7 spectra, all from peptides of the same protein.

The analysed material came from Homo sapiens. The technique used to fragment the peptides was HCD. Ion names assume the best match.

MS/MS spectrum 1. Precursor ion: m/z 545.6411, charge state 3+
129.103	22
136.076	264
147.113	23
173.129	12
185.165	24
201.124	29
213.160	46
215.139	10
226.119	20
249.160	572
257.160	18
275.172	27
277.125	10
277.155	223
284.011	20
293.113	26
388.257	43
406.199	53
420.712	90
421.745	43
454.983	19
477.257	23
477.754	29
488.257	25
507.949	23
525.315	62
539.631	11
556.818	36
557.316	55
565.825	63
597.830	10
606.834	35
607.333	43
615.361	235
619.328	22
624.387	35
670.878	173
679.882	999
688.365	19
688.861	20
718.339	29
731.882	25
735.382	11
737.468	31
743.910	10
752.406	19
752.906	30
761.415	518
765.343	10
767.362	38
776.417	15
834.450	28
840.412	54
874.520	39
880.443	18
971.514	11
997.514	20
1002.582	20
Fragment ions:
- y1, 147.11
- y2, 275.17
- y3, 388.26
- y4, 525.32
- y5, 624.39
- y6, 737.47
- y7, 874.52
- y8, 1002.58
- y9(2+), 565.83
- y10(2+), 615.36
- y11(2+), 679.88
- y12(2+), 761.42
- y12(3+), 507.95
- b2, 277.16
- b3, 406.20
- y1-18, 129.10
- y2-18, 257.16
- y9-17(2+), 557.32
- y11-18(2+), 670.88
- y12-18(2+), 752.41
- y12-17(2+), 752.91
- b7-18, 880.44
- a2, 249.16
- parent-18(3+), 539.63
- int. LV-28, 185.17
- int. LV, 213.16
- int. YE, 293.11
- imm. Y, 136.08
Peptide call: LYEVQQHLVHLQK (secure, 99%)

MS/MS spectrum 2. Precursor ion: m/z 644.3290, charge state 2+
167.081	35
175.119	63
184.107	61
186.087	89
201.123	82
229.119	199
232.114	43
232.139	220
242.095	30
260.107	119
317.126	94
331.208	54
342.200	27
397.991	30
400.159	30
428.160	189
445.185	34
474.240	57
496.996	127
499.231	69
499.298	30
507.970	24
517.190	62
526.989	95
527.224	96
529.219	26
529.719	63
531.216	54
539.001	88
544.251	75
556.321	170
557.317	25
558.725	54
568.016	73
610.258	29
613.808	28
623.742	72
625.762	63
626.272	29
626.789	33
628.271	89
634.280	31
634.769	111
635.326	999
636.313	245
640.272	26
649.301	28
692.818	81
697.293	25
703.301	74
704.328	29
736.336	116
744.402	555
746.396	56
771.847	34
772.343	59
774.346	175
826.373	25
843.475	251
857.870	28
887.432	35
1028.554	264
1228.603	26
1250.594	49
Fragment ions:
- y1, 175.12
- y2, 232.14
- y3, 331.21
- y5, 499.30
- y6, 556.32
- y8, 744.40
- y9, 843.48
- y11, 1028.55
- b2, 260.11
- b3, 317.13
- b4, 445.19
- b5, 544.25
- b2-18, 242.10
- b4-17, 428.16
- b5-17, 527.22
- b6-17, 628.27
- b8-17, 772.34
- a2, 232.11
- parent-18(2+), 635.33
- int. GQ, 186.09
- int. VT, 201.12
Peptide call: QMGQVTSGPAVGR (secure, 99%)

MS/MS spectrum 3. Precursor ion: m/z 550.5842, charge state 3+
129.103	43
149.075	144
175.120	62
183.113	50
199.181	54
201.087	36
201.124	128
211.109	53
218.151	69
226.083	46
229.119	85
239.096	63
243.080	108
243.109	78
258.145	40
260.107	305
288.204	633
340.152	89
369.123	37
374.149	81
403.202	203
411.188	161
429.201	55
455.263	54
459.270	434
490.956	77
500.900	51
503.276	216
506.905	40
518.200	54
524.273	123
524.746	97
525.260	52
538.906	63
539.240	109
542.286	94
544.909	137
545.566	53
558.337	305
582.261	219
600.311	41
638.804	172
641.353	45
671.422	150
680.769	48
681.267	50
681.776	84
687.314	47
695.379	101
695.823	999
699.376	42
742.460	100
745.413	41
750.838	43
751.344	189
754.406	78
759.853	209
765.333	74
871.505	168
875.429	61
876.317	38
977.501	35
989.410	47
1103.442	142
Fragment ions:
- y1, 175.12
- y2, 288.20
- y6(2+), 403.20
- y8(2+), 524.75
- y9(2+), 582.26
- y10(2+), 638.80
- y11(2+), 695.82
- y12(2+), 759.85
- y12(3+), 506.91
- b2, 260.11
- b3, 374.15
- b11(2+), 681.78
- y11-17(2+), 687.31
- y12-17(2+), 751.34
- b2-17, 243.08
- parent-17(3+), 544.91
- int. ID-28, 201.12
- int. ID, 229.12
- int. QN, 243.11
- int. DMRD, 518.20
Peptide call: MQNIDQDMRDDIR (secure, 99%)

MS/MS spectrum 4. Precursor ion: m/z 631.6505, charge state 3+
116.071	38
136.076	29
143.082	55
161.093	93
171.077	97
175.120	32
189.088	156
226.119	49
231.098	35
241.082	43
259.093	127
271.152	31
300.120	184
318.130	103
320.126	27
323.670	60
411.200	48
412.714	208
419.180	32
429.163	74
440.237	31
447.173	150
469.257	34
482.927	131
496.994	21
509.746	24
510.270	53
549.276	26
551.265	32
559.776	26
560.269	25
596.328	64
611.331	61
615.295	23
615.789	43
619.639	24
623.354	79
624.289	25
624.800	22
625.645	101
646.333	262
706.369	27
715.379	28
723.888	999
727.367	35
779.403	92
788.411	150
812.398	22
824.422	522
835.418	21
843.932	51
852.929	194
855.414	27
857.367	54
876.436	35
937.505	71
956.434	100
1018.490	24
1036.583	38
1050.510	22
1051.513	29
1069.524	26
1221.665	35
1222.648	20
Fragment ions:
- y1, 175.12
- y3, 440.24
- y5, 596.33
- y6, 727.37
- y7, 824.42
- y7(2+), 412.71
- y8, 937.51
- y8(2+), 469.26
- y9, 1036.58
- y11, 1221.67
- y11(2+), 611.33
- y13(2+), 723.89
- y14(2+), 788.41
- y15(2+), 852.93
- b2, 189.09
- b3, 318.13
- b4, 447.17
- b8, 857.37
- b9, 956.43
- b10, 1069.52
- y13-17(2+), 715.38
- y14-18(2+), 779.40
- y15-18(2+), 843.93
- b2-18, 171.08
- b3-18, 300.12
- b4-18, 429.16
- b10-18, 1051.51
- a2, 161.09
- a4, 419.18
- parent-18(3+), 625.65
- int. PQ, 226.12
- int. TE, 231.10
- int. EE-18, 241.08
- int. EE, 259.09
- int. PQGQ, 411.20
- int. PQGQV, 510.27
- int. PQGQVL, 623.35
Peptide call: STEEPQGQVLPMGVQHR (secure, 99%)

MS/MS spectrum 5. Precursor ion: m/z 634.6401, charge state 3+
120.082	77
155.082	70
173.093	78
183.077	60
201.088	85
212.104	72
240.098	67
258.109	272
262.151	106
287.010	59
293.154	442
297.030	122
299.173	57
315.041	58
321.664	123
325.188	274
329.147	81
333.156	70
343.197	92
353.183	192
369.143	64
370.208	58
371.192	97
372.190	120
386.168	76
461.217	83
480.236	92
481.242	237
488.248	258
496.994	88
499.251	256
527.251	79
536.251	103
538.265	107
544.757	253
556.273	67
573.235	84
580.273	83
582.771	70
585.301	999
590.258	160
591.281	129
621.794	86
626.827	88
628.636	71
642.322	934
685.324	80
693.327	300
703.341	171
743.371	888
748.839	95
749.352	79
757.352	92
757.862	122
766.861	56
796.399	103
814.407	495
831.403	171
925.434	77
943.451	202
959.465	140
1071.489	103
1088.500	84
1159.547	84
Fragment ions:
- y2, 262.15
- y4, 488.25
- y5, 585.30
- y5(2+), 293.15
- y6, 642.32
- y6(2+), 321.66
- y7, 743.37
- y7(2+), 372.19
- y8, 814.41
- y9, 943.45
- b2, 201.09
- b3, 258.11
- b4, 371.19
- b5, 499.25
- b6, 556.27
- b7, 703.34
- b8, 831.40
- b9, 959.47
- b10, 1088.50
- b11, 1159.55
- y8-18, 796.40
- y9-18, 925.43
- y10-18(2+), 527.25
- y11-18(2+), 591.28
- y13-18(2+), 693.33
- y14-18(2+), 757.35
- b2-18, 183.08
- b3-18, 240.10
- b4-18, 353.18
- b5-18, 481.24
- b6-18, 538.27
- b7-18, 685.32
- a2, 173.09
- a4, 343.20
- parent-18(3+), 628.64
- int. GP, 155.08
- int. GLQ, 299.17
- int. QEA, 329.15
- int. QGF, 333.16
- int. AGLQ, 370.21
- int. QQE, 386.17
- int. QGFQ, 461.22
- imm. F, 120.08
Peptide call: EAGLQGFQQEATGPPESR (secure, 99%)

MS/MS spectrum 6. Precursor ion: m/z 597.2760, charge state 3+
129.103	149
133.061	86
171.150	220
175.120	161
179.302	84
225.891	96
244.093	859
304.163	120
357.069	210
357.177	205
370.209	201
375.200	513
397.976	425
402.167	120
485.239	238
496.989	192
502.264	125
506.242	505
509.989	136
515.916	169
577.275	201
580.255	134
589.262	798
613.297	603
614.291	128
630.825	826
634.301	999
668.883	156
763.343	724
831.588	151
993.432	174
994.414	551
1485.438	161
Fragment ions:
- y1, 175.12
- y2, 304.16
- y3, 375.20
- y4, 506.24
- y5, 577.28
- y6, 634.30
- y7, 763.34
- y9, 993.43
- y11(2+), 589.26
- b2, 244.09
- b3, 357.18
- b4, 485.24
- b5, 613.30
- y11-18(2+), 580.26
- int. QIQ, 370.21
Peptide call: DQIQQPSTEEGAMAER (secure, 99%)

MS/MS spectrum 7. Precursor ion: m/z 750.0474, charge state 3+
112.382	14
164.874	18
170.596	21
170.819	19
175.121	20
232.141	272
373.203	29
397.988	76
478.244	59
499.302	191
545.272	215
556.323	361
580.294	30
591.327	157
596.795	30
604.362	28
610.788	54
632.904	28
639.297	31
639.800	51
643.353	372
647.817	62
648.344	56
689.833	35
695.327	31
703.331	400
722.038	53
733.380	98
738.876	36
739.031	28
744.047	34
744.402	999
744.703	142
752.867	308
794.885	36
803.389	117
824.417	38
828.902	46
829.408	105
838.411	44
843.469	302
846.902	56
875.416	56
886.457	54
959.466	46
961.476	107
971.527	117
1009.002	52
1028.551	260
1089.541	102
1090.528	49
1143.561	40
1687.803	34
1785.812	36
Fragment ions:
- y1, 175.12
- y2, 232.14
- y5, 499.30
- y6, 556.32
- y7, 643.35
- y8, 744.40
- y9, 843.47
- y10, 971.53
- y11, 1028.55
- y12(2+), 580.29
- y17(2+), 829.41
- b5, 478.24
- b6, 591.33
- b7, 648.34
- b8(2+), 373.20
- b10, 961.48
- b11, 1089.54
- b11(2+), 545.27
- b12(2+), 610.79
- b13(2+), 639.30
- b14(2+), 703.33
- b15(2+), 752.87
- b16(2+), 803.39
- b17(2+), 846.90
- b18(2+), 875.42
- b20(2+), 959.47
- b21(2+), 1009.00
- b16-17(2+), 794.89
- parent-18(3+), 744.05
Peptide call: PSHGVLGPSEQMGQVTSGPAVGR (secure, 99%)

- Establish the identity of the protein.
  Coiled-coil domain-containing protein 40 (CCDC40, Q4G0X9).

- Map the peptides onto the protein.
  EAGLQGFQQEATGPPESR (135-152), PSHGVLGPSEQMGQVTSGPAVGR (161-183), QMGQVTSGPAVGR (171-183), STEEPQGQVLPMGVQHR (187-203), DQIQQPSTEEGAMAER (246-261), LYEVQQHLVHLQK (331-343), MQNIDQDMRDDIR (404-416).

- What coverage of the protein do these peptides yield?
  The peptides cover 100 of the 1142 residues, i.e. 9%.